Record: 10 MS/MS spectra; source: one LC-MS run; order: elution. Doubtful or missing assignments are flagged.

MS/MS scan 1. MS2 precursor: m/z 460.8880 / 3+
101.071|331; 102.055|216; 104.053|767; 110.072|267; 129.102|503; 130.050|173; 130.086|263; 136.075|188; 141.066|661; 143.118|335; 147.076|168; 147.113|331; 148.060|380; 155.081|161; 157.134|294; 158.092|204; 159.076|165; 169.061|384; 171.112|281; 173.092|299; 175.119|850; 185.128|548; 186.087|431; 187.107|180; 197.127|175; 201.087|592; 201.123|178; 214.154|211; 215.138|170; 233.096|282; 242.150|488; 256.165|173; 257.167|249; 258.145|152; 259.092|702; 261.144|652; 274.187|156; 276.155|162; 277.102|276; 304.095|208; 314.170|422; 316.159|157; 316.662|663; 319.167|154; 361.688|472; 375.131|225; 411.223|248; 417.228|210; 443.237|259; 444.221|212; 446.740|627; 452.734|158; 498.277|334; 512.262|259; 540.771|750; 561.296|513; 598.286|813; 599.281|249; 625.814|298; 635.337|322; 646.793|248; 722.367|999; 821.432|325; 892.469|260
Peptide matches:
#1 ANN(deam)GMAVSHSHVR - 0.90
Theoretical neutral mass: 1379.6364 Da | Precursor error: +4.2 ppm | Stretches of unproven order: A1-N2, S10-H11
Peak labels:
101.071|331 (unassigned); 102.055|216 (unassigned); 104.053|767 (imm. M); 110.072|267 (imm. H); 129.102|503 (unassigned); 130.050|173 (unassigned); 130.086|263 (unassigned); 136.075|188 (unassigned); 141.066|661 (unassigned); 143.118|335 (unassigned); 147.076|168 (unassigned); 147.113|331 (unassigned); 148.060|380 (unassigned); 155.081|161 (unassigned); 157.134|294 (unassigned); 158.092|204 (a_2); 159.076|165 (unassigned); 169.061|384 (b_2-NH3); 171.112|281 (unassigned); 173.092|299 (unassigned); 175.119|850 (y_1); 185.128|548 (unassigned); 186.087|431 (b_2); 187.107|180 (unassigned); 197.127|175 (unassigned); 201.087|592 (unassigned); 201.123|178 (unassigned); 214.154|211 (unassigned); 215.138|170 (unassigned); 233.096|282 (unassigned); 242.150|488 (unassigned); 256.165|173 (unassigned); 257.167|249 (unassigned); 258.145|152 (internal AVS); 259.092|702 (unassigned); 261.144|652 (unassigned); 274.187|156 (y_2); 276.155|162 (unassigned); 277.102|276 (unassigned); 304.095|208 (internal N(deam)GM); 314.170|422 (unassigned); 316.159|157 (unassigned); 316.662|663 (unassigned); 319.167|154 (unassigned); 361.688|472 (y_6++); 375.131|225 (internal N(deam)GMA); 411.223|248 (y_7++); 417.228|210 (unassigned); 443.237|259 (unassigned); 444.221|212 (unassigned); 446.740|627 (y_8++); 452.734|158 (unassigned); 498.277|334 (y_4); 512.262|259 (y_9++); 540.771|750 (y_10++); 561.296|513 (unassigned); 598.286|813 (y_11++); 599.281|249 (unassigned); 625.814|298 (unassigned); 635.337|322 (y_5); 646.793|248 (y_12-NH3++); 722.367|999 (y_6); 821.432|325 (y_7); 892.469|260 (y_8)

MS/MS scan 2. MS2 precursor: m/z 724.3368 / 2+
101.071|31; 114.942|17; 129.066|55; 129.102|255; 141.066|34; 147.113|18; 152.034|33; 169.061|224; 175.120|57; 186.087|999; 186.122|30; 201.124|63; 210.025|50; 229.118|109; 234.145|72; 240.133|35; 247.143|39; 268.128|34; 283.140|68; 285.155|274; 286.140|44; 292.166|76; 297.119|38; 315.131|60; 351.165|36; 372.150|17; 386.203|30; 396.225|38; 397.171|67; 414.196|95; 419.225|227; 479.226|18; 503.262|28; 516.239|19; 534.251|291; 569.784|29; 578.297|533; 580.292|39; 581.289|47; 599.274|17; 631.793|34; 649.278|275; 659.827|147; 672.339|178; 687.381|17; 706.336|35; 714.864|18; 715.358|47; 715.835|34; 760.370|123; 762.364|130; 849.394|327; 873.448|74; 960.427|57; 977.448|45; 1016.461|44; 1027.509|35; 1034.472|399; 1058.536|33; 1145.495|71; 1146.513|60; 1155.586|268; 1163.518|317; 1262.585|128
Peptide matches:
#1 GQVEGQGVED(cam)GTSK - 0.50
#2 GQVEGQGVE(cam)DGTSK - 0.25
#3 another sequence or form - 0.25
The fragments leave the site open.
Peak labels, taking the likeliest candidate:
101.071|31 (imm. Q); 114.942|17 (unassigned); 129.066|55 (unassigned); 129.102|255 (y_1-H2O); 141.066|34 (unassigned); 147.113|18 (y_1); 152.034|33 (unassigned); 169.061|224 (b_2-NH3); 175.120|57 (unassigned); 186.087|999 (b_2); 186.122|30 (unassigned); 201.124|63 (internal VE-CO); 210.025|50 (unassigned); 229.118|109 (internal VE); 234.145|72 (y_2); 240.133|35 (unassigned); 247.143|39 (unassigned); 268.128|34 (b_3-NH3); 283.140|68 (unassigned); 285.155|274 (b_3); 286.140|44 (internal VEG); 292.166|76 (unassigned); 297.119|38 (internal EGQ-H2O); 315.131|60 (internal EGQ); 351.165|36 (unassigned); 372.150|17 (internal EGQG); 386.203|30 (a_4); 396.225|38 (unassigned); 397.171|67 (b_4-NH3); 414.196|95 (b_4); 419.225|227 (unassigned); 479.226|18 (unassigned); 503.262|28 (unassigned); 516.239|19 (unassigned); 534.251|291 (unassigned); 569.784|29 (unassigned); 578.297|533 (unassigned); 580.292|39 (unassigned); 581.289|47 (unassigned); 599.274|17 (b_6); 631.793|34 (y_12++); 649.278|275 (unassigned); 659.827|147 (unassigned); 672.339|178 (unassigned); 687.381|17 (unassigned); 706.336|35 (unassigned); 714.864|18 (unassigned); 715.358|47 (unassigned); 715.835|34 (unassigned); 760.370|123 (unassigned); 762.364|130 (unassigned); 849.394|327 (y_8); 873.448|74 (unassigned); 960.427|57 (y_9-NH3); 977.448|45 (y_9); 1016.461|44 (y_10-H2O); 1027.509|35 (unassigned); 1034.472|399 (y_10); 1058.536|33 (unassigned); 1145.495|71 (y_11-H2O); 1146.513|60 (unassigned); 1155.586|268 (unassigned); 1163.518|317 (y_11); 1262.585|128 (y_12)

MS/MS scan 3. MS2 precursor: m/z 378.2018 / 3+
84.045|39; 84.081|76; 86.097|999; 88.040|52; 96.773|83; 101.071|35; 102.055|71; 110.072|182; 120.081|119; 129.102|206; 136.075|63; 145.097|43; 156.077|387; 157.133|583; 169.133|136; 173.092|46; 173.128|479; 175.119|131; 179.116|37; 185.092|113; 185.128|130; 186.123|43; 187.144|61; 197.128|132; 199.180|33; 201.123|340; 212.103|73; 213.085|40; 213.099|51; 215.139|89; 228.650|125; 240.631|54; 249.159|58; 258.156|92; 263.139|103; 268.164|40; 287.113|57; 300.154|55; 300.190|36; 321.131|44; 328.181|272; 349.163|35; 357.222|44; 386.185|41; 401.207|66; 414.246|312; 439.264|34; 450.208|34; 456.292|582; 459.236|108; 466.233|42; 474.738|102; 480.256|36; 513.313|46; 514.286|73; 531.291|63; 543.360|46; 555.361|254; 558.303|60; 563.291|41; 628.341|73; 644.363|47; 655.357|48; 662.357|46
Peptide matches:
#1 AIPNTHLVMH - 0.60
#2 another sequence or form - 0.40
Peak labels:
84.045|39 (unassigned); 84.081|76 (unassigned); 86.097|999 (imm. L/I); 88.040|52 (unassigned); 96.773|83 (unassigned); 101.071|35 (unassigned); 102.055|71 (unassigned); 110.072|182 (imm. H); 120.081|119 (unassigned); 129.102|206 (unassigned); 136.075|63 (unassigned); 145.097|43 (unassigned); 156.077|387 (y_1); 157.133|583 (a_2); 169.133|136 (unassigned); 173.092|46 (unassigned); 173.128|479 (unassigned); 175.119|131 (unassigned); 179.116|37 (unassigned); 185.092|113 (unassigned); 185.128|130 (b_2); 186.123|43 (unassigned); 187.144|61 (unassigned); 197.128|132 (unassigned); 199.180|33 (unassigned); 201.123|340 (unassigned); 212.103|73 (unassigned); 213.085|40 (unassigned); 213.099|51 (unassigned); 215.139|89 (unassigned); 228.650|125 (unassigned); 240.631|54 (unassigned); 249.159|58 (unassigned); 258.156|92 (unassigned); 263.139|103 (unassigned); 268.164|40 (unassigned); 287.113|57 (unassigned); 300.154|55 (unassigned); 300.190|36 (unassigned); 321.131|44 (unassigned); 328.181|272 (unassigned); 349.163|35 (unassigned); 357.222|44 (unassigned); 386.185|41 (y_3); 401.207|66 (unassigned); 414.246|312 (unassigned); 439.264|34 (unassigned); 450.208|34 (internal PNTH); 456.292|582 (unassigned); 459.236|108 (unassigned); 466.233|42 (unassigned); 474.738|102 (y_8++); 480.256|36 (b_9-H2O++); 513.313|46 (unassigned); 514.286|73 (unassigned); 531.291|63 (unassigned); 543.360|46 (unassigned); 555.361|254 (unassigned); 558.303|60 (unassigned); 563.291|41 (internal PNTHL); 628.341|73 (unassigned); 644.363|47 (unassigned); 655.357|48 (unassigned); 662.357|46 (internal PNTHLV)

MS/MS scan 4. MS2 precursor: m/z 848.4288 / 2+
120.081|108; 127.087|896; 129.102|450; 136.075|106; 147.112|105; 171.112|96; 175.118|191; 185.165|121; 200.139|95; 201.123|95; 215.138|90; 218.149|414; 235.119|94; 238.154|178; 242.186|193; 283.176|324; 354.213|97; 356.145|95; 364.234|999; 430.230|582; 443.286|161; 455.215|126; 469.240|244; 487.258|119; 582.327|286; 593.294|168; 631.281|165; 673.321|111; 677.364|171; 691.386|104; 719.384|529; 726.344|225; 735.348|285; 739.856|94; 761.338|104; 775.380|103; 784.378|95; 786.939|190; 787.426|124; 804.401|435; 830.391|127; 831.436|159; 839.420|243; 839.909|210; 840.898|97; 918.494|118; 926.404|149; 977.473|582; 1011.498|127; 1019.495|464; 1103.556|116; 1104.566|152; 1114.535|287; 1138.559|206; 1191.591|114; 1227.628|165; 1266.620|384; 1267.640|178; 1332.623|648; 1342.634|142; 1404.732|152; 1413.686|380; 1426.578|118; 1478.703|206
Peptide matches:
#1 (cam)-AKPDIHPTWYPDAK - 0.70
#2 another sequence or form - 0.30
Peak labels:
120.081|108 (unassigned); 127.087|896 (unassigned); 129.102|450 (y_1-H2O); 136.075|106 (imm. Y); 147.112|105 (y_1); 171.112|96 (unassigned); 175.118|191 (unassigned); 185.165|121 (unassigned); 200.139|95 (y_2-H2O); 201.123|95 (y_2-NH3); 215.138|90 (unassigned); 218.149|414 (y_2); 235.119|94 (unassigned); 238.154|178 (unassigned); 242.186|193 (unassigned); 283.176|324 (unassigned); 354.213|97 (b_3); 356.145|95 (unassigned); 364.234|999 (unassigned); 430.230|582 (y_4); 443.286|161 (unassigned); 455.215|126 (unassigned); 469.240|244 (b_4); 487.258|119 (unassigned); 582.327|286 (b_5); 593.294|168 (y_5); 631.281|165 (unassigned); 673.321|111 (unassigned); 677.364|171 (unassigned); 691.386|104 (a_6); 719.384|529 (b_6); 726.344|225 (unassigned); 735.348|285 (unassigned); 739.856|94 (b_12++); 761.338|104 (unassigned); 775.380|103 (b_13++); 784.378|95 (unassigned); 786.939|190 (unassigned); 787.426|124 (unassigned); 804.401|435 (unassigned); 830.391|127 (unassigned); 831.436|159 (unassigned); 839.420|243 (prec-H2O++); 839.909|210 (prec-NH3++); 840.898|97 (unassigned); 918.494|118 (unassigned); 926.404|149 (unassigned); 977.473|582 (y_8); 1011.498|127 (unassigned); 1019.495|464 (unassigned); 1103.556|116 (b_9); 1104.566|152 (b_9 13C); 1114.535|287 (y_9); 1138.559|206 (unassigned); 1191.591|114 (unassigned); 1227.628|165 (y_10); 1266.620|384 (b_10); 1267.640|178 (unassigned); 1332.623|648 (unassigned); 1342.634|142 (y_11); 1404.732|152 (unassigned); 1413.686|380 (unassigned); 1426.578|118 (unassigned); 1478.703|206 (b_12)

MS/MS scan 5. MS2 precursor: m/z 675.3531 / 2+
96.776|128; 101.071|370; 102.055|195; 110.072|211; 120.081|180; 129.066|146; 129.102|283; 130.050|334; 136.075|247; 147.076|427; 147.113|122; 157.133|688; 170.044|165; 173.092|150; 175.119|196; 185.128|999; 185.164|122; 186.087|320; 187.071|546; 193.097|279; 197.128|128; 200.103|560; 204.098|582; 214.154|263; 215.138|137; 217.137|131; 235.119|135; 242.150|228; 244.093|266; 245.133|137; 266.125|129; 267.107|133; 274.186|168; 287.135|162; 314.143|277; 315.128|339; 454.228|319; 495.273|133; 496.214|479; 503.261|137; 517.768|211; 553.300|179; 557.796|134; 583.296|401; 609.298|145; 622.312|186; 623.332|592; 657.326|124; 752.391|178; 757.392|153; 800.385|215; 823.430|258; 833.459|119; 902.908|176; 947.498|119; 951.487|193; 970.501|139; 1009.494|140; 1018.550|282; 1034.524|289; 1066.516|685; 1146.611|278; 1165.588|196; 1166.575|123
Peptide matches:
#1 IMIHQPLGGAQGQ - 0.99
Theoretical neutral mass: 1348.6922 Da | Precursor error: -0.4 ppm | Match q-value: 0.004 | Stretches of unproven order: I1-M2, I3-H4, P6-L7
Peak labels:
96.776|128 (unassigned); 101.071|370 (imm. Q); 102.055|195 (unassigned); 110.072|211 (imm. H); 120.081|180 (unassigned); 129.066|146 (y_1-H2O); 129.102|283 (unassigned); 130.050|334 (y_1-NH3); 136.075|247 (unassigned); 147.076|427 (y_1); 147.113|122 (unassigned); 157.133|688 (unassigned); 170.044|165 (unassigned); 173.092|150 (unassigned); 175.119|196 (unassigned); 185.128|999 (unassigned); 185.164|122 (unassigned); 186.087|320 (y_2-H2O); 187.071|546 (y_2-NH3); 193.097|279 (unassigned); 197.128|128 (unassigned); 200.103|560 (unassigned); 204.098|582 (y_2); 214.154|263 (unassigned); 215.138|137 (unassigned); 217.137|131 (a_2); 235.119|135 (unassigned); 242.150|228 (unassigned); 244.093|266 (unassigned); 245.133|137 (b_2); 266.125|129 (unassigned); 267.107|133 (unassigned); 274.186|168 (unassigned); 287.135|162 (unassigned); 314.143|277 (y_3-H2O); 315.128|339 (y_3-NH3); 454.228|319 (unassigned); 495.273|133 (b_4); 496.214|479 (unassigned); 503.261|137 (unassigned); 517.768|211 (unassigned); 553.300|179 (y_11++); 557.796|134 (unassigned); 583.296|401 (unassigned); 609.298|145 (unassigned); 622.312|186 (unassigned); 623.332|592 (b_5); 657.326|124 (unassigned); 752.391|178 (unassigned); 757.392|153 (unassigned); 800.385|215 (unassigned); 823.430|258 (unassigned); 833.459|119 (b_7); 902.908|176 (unassigned); 947.498|119 (b_9); 951.487|193 (unassigned); 970.501|139 (unassigned); 1009.494|140 (unassigned); 1018.550|282 (b_10); 1034.524|289 (unassigned); 1066.516|685 (unassigned); 1146.611|278 (b_11); 1165.588|196 (unassigned); 1166.575|123 (unassigned)

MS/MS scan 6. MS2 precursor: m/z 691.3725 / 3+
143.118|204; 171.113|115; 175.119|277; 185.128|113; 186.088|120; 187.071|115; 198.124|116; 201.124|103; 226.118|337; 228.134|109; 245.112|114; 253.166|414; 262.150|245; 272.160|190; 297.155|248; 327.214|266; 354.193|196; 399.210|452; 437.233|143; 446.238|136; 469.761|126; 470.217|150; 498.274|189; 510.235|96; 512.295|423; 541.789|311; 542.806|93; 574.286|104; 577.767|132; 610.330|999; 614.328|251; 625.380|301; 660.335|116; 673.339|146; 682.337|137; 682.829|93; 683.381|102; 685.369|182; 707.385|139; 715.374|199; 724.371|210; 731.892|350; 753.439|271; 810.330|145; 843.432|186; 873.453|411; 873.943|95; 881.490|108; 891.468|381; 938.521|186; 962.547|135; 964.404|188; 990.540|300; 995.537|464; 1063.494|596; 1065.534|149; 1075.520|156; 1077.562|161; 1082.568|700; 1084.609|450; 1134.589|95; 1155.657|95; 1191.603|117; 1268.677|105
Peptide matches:
#1 (cam)-LRPGEPPSVSGGQQLLHSR - 0.85
#2 another sequence or form - 0.15
Theoretical neutral mass: 2071.0923 Da | Precursor error: +1.6 ppm | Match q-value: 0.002 | Stretches of unproven order: P3-E5
Peak labels:
143.118|204 (a_1); 171.113|115 (b_1); 175.119|277 (y_1); 185.128|113 (unassigned); 186.088|120 (internal GQ); 187.071|115 (internal GE); 198.124|116 (unassigned); 201.124|103 (unassigned); 226.118|337 (unassigned); 228.134|109 (unassigned); 245.112|114 (unassigned); 253.166|414 (unassigned); 262.150|245 (y_2); 272.160|190 (unassigned); 297.155|248 (b_5-NH3++); 327.214|266 (b_2); 354.193|196 (b_6++); 399.210|452 (y_3); 437.233|143 (b_8-H2O++); 446.238|136 (b_8++); 469.761|126 (y_8++); 470.217|150 (unassigned); 498.274|189 (y_9++); 510.235|96 (unassigned); 512.295|423 (y_4); 541.789|311 (y_10++); 542.806|93 (unassigned); 574.286|104 (unassigned); 577.767|132 (unassigned); 610.330|999 (b_5); 614.328|251 (unassigned); 625.380|301 (y_5); 660.335|116 (b_13++); 673.339|146 (unassigned); 682.337|137 (unassigned); 682.829|93 (unassigned); 683.381|102 (unassigned); 685.369|182 (prec-H2O+++); 707.385|139 (b_6); 715.374|199 (unassigned); 724.371|210 (b_14++); 731.892|350 (y_14++); 753.439|271 (y_6); 810.330|145 (unassigned); 843.432|186 (unassigned); 873.453|411 (y_17++); 873.943|95 (unassigned); 881.490|108 (y_7); 891.468|381 (b_8); 938.521|186 (y_8); 962.547|135 (a_9); 964.404|188 (unassigned); 990.540|300 (b_9); 995.537|464 (y_9); 1063.494|596 (unassigned); 1065.534|149 (y_10-NH3); 1075.520|156 (unassigned); 1077.562|161 (b_10); 1082.568|700 (y_10); 1084.609|450 (unassigned); 1134.589|95 (b_11); 1155.657|95 (unassigned); 1191.603|117 (b_12); 1268.677|105 (y_12)

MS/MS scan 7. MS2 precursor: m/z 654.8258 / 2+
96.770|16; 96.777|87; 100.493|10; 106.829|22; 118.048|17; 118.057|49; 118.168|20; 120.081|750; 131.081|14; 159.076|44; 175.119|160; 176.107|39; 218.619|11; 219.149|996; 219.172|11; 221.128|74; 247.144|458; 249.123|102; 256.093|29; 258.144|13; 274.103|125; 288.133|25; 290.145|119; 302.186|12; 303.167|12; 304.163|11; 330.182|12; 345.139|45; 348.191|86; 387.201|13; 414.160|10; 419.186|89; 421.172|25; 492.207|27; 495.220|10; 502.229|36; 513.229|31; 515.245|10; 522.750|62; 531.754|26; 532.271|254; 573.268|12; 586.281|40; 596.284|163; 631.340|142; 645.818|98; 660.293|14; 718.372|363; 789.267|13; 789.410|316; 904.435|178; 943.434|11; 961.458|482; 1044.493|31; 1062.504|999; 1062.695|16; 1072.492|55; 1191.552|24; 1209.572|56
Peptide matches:
#1 VFTGDASILDDR - 0.99
Theoretical neutral mass: 1307.6357 Da | Precursor error: +1.0 ppm | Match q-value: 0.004 | Stretches of unproven order: I8-D10
Peak labels:
96.770|16 (unassigned); 96.777|87 (unassigned); 100.493|10 (unassigned); 106.829|22 (unassigned); 118.048|17 (unassigned); 118.057|49 (unassigned); 118.168|20 (unassigned); 120.081|750 (imm. F); 131.081|14 (internal TG-CO); 159.076|44 (internal TG); 175.119|160 (y_1); 176.107|39 (unassigned); 218.619|11 (unassigned); 219.149|996 (a_2); 219.172|11 (unassigned); 221.128|74 (internal FT-CO); 247.144|458 (b_2); 249.123|102 (internal FT); 256.093|29 (internal TGD-H2O); 258.144|13 (unassigned); 274.103|125 (internal TGD); 288.133|25 (unassigned); 290.145|119 (y_2); 302.186|12 (unassigned); 303.167|12 (unassigned); 304.163|11 (unassigned); 330.182|12 (b_3-H2O); 345.139|45 (internal TGDA); 348.191|86 (b_3); 387.201|13 (b_4-H2O); 414.160|10 (unassigned); 419.186|89 (unassigned); 421.172|25 (internal FTGD); 492.207|27 (unassigned); 495.220|10 (unassigned); 502.229|36 (b_5-H2O); 513.229|31 (unassigned); 515.245|10 (unassigned); 522.750|62 (y_10-H2O++); 531.754|26 (y_10++); 532.271|254 (unassigned); 573.268|12 (b_6-H2O); 586.281|40 (unassigned); 596.284|163 (y_11-H2O++); 631.340|142 (y_5); 645.818|98 (prec-H2O++); 660.293|14 (b_7-H2O); 718.372|363 (y_6); 789.267|13 (unassigned); 789.410|316 (y_7); 904.435|178 (y_8); 943.434|11 (unassigned); 961.458|482 (y_9); 1044.493|31 (y_10-H2O); 1062.504|999 (y_10); 1062.695|16 (unassigned); 1072.492|55 (unassigned); 1191.552|24 (y_11-H2O); 1209.572|56 (y_11)

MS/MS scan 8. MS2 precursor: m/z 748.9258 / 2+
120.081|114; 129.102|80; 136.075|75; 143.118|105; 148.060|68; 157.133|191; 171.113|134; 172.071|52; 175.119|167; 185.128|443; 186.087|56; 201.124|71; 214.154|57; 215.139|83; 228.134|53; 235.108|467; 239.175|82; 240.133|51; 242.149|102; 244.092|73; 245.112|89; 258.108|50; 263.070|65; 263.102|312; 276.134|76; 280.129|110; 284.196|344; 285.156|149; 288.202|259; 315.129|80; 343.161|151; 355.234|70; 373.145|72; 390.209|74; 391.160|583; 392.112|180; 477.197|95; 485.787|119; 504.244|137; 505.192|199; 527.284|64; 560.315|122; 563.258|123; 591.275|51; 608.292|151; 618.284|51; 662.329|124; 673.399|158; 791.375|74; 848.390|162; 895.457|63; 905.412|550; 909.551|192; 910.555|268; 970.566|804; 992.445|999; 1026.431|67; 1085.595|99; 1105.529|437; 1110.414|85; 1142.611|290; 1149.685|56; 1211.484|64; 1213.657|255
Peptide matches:
#1 ALVAGDPSILAVNTR - 0.65
#2 AIVAGDPSIIAVNTR - 0.30
The I/L forms fit the peaks equally well.
Peak labels, taking the likeliest candidate:
120.081|114 (unassigned); 129.102|80 (unassigned); 136.075|75 (unassigned); 143.118|105 (unassigned); 148.060|68 (unassigned); 157.133|191 (a_2); 171.113|134 (unassigned); 172.071|52 (unassigned); 175.119|167 (y_1); 185.128|443 (b_2); 186.087|56 (unassigned); 201.124|71 (unassigned); 214.154|57 (unassigned); 215.139|83 (unassigned); 228.134|53 (internal VAG); 235.108|467 (unassigned); 239.175|82 (unassigned); 240.133|51 (unassigned); 242.149|102 (unassigned); 244.092|73 (internal AGD); 245.112|89 (unassigned); 258.108|50 (unassigned); 263.070|65 (unassigned); 263.102|312 (unassigned); 276.134|76 (unassigned); 280.129|110 (unassigned); 284.196|344 (b_3); 285.156|149 (internal AVN); 288.202|259 (unassigned); 315.129|80 (unassigned); 343.161|151 (internal VAGD); 355.234|70 (b_4); 373.145|72 (unassigned); 390.209|74 (y_3); 391.160|583 (unassigned); 392.112|180 (unassigned); 477.197|95 (unassigned); 485.787|119 (y_9++); 504.244|137 (unassigned); 505.192|199 (unassigned); 527.284|64 (b_6); 560.315|122 (y_5); 563.258|123 (unassigned); 591.275|51 (unassigned); 608.292|151 (unassigned); 618.284|51 (unassigned); 662.329|124 (unassigned); 673.399|158 (y_6); 791.375|74 (unassigned); 848.390|162 (unassigned); 895.457|63 (unassigned); 905.412|550 (unassigned); 909.551|192 (unassigned); 910.555|268 (unassigned); 970.566|804 (y_9); 992.445|999 (unassigned); 1026.431|67 (unassigned); 1085.595|99 (y_10); 1105.529|437 (unassigned); 1110.414|85 (unassigned); 1142.611|290 (y_11); 1149.685|56 (unassigned); 1211.484|64 (unassigned); 1213.657|255 (y_12)

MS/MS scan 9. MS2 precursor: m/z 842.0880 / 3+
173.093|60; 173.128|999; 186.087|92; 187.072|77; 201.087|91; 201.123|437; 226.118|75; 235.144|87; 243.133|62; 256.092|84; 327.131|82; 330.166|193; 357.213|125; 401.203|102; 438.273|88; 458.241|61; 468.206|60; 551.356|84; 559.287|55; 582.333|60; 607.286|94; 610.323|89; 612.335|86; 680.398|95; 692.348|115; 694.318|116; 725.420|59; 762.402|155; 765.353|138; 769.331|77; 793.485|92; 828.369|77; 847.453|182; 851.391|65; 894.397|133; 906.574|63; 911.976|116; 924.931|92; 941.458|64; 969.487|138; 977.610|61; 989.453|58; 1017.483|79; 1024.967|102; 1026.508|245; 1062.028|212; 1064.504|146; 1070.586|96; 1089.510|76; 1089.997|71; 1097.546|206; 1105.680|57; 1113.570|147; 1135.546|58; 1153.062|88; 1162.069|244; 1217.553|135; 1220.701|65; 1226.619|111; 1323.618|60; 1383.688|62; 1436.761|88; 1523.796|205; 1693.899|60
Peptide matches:
#1 SIDAANEEGISSEDQALLELYKK via the M+1 peak - 0.99
Theoretical neutral mass: 2522.2388 Da | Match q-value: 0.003 | Stretches of unproven order: S1-I2, D3-E7, G9-I10, S12-E13, D14-Q15, Y21-K23
Peak labels:
173.093|60 (unassigned); 173.128|999 (a_2); 186.087|92 (internal AN); 187.072|77 (internal DA); 201.087|91 (unassigned); 201.123|437 (b_2); 226.118|75 (unassigned); 235.144|87 (unassigned); 243.133|62 (internal LE); 256.092|84 (unassigned); 327.131|82 (unassigned); 330.166|193 (unassigned); 357.213|125 (unassigned); 401.203|102 (unassigned); 438.273|88 (y_3); 458.241|61 (unassigned); 468.206|60 (unassigned); 551.356|84 (y_4); 559.287|55 (unassigned); 582.333|60 (unassigned); 607.286|94 (unassigned); 610.323|89 (unassigned); 612.335|86 (unassigned); 680.398|95 (y_5); 692.348|115 (unassigned); 694.318|116 (unassigned); 725.420|59 (unassigned); 762.402|155 (y_13++); 765.353|138 (unassigned); 769.331|77 (unassigned); 793.485|92 (y_6); 828.369|77 (unassigned); 847.453|182 (y_15++); 851.391|65 (unassigned); 894.397|133 (unassigned); 906.574|63 (y_7); 911.976|116 (y_16++); 924.931|92 (unassigned); 941.458|64 (unassigned); 969.487|138 (unassigned); 977.610|61 (y_8); 989.453|58 (unassigned); 1017.483|79 (unassigned); 1024.967|102 (unassigned); 1026.508|245 (unassigned); 1062.028|212 (unassigned); 1064.504|146 (unassigned); 1070.586|96 (unassigned); 1089.510|76 (unassigned); 1089.997|71 (unassigned); 1097.546|206 (unassigned); 1105.680|57 (unassigned); 1113.570|147 (unassigned); 1135.546|58 (unassigned); 1153.062|88 (y_21-H2O++); 1162.069|244 (y_21++); 1217.553|135 (unassigned); 1220.701|65 (y_10); 1226.619|111 (unassigned); 1323.618|60 (unassigned); 1383.688|62 (unassigned); 1436.761|88 (y_12); 1523.796|205 (y_13); 1693.899|60 (y_15)

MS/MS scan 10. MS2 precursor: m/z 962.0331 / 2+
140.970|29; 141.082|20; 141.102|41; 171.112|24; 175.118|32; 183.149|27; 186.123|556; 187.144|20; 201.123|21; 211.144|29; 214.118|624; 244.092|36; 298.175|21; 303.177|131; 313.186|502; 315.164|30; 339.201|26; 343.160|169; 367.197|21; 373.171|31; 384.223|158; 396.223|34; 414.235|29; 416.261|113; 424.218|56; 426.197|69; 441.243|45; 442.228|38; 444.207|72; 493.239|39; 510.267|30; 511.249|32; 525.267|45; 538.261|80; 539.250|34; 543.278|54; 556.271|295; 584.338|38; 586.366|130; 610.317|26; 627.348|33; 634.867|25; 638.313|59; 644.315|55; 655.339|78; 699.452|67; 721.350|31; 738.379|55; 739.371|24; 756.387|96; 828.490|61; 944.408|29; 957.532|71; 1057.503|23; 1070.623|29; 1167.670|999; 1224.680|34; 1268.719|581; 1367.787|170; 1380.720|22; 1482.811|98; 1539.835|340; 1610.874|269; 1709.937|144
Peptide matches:
#1 (cam)-GVVAGDRPQRLAETLQR - 0.75
#2 another sequence or form - 0.25
Peak labels:
140.970|29 (unassigned); 141.082|20 (unassigned); 141.102|41 (unassigned); 171.112|24 (internal VA); 175.118|32 (y_1); 183.149|27 (unassigned); 186.123|556 (a_2); 187.144|20 (unassigned); 201.123|21 (unassigned); 211.144|29 (unassigned); 214.118|624 (b_2); 244.092|36 (internal AGD); 298.175|21 (unassigned); 303.177|131 (y_2); 313.186|502 (b_3); 315.164|30 (unassigned); 339.201|26 (unassigned); 343.160|169 (internal VAGD); 367.197|21 (unassigned); 373.171|31 (unassigned); 384.223|158 (b_4); 396.223|34 (unassigned); 414.235|29 (unassigned); 416.261|113 (y_3); 424.218|56 (unassigned); 426.197|69 (unassigned); 441.243|45 (b_5); 442.228|38 (unassigned); 444.207|72 (unassigned); 493.239|39 (unassigned); 510.267|30 (unassigned); 511.249|32 (unassigned); 525.267|45 (unassigned); 538.261|80 (b_6-H2O); 539.250|34 (unassigned); 543.278|54 (unassigned); 556.271|295 (b_6); 584.338|38 (unassigned); 586.366|130 (unassigned); 610.317|26 (unassigned); 627.348|33 (unassigned); 634.867|25 (unassigned); 638.313|59 (unassigned); 644.315|55 (unassigned); 655.339|78 (unassigned); 699.452|67 (unassigned); 721.350|31 (unassigned); 738.379|55 (unassigned); 739.371|24 (unassigned); 756.387|96 (unassigned); 828.490|61 (unassigned); 944.408|29 (unassigned); 957.532|71 (unassigned); 1057.503|23 (unassigned); 1070.623|29 (unassigned); 1167.670|999 (unassigned); 1224.680|34 (unassigned); 1268.719|581 (unassigned); 1367.787|170 (y_11); 1380.720|22 (unassigned); 1482.811|98 (y_12); 1539.835|340 (y_13); 1610.874|269 (y_14); 1709.937|144 (y_15)

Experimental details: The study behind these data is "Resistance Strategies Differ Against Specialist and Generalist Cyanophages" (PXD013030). Conditions of this sample: organism: Synechococcus; treatment: cyanophage infection. Proteins were cut into peptides with trypsin. The spectra come from Q Exactive, and fragmentation was by HCD.